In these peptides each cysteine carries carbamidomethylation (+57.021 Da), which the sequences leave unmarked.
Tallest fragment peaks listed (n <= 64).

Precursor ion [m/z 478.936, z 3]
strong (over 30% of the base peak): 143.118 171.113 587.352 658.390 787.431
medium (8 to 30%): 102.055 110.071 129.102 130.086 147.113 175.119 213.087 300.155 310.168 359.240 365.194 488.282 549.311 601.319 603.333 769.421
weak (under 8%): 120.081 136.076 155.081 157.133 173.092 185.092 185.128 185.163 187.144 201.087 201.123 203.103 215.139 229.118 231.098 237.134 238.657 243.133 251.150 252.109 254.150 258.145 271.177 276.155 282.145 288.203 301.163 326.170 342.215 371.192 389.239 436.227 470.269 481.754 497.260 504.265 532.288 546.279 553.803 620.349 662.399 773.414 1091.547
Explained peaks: {"147.113": "y1 +K", "276.155": "y2 +E", "389.239": "y3 +I", "504.265": "y4 +D", "601.319": "y5 +P", "301.163": "y5++", "365.194": "b3 +INH", "549.311": "b5 +IA", "662.399": "b6 +I", "129.102": "y1-H2O", "130.086": "y1-NH3", "258.145": "y2-H2O", "532.288": "b5-NH3", "102.055": "imm E", "110.071": "imm H"}
Sequence: INHIAIATPDIEK (99%)
Calculated monoisotopic mass: 1433.7878 Da; Share of listed intensity explained: 20%; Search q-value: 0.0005; Taxon: Dreissena polymorpha; Measured neutral mass: 1433.786 Da

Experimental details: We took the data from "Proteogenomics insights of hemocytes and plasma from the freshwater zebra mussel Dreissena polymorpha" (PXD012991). The sample is from Dreissena polymorpha. Protein digestion was performed with trypsin. The instrument was Q Exactive.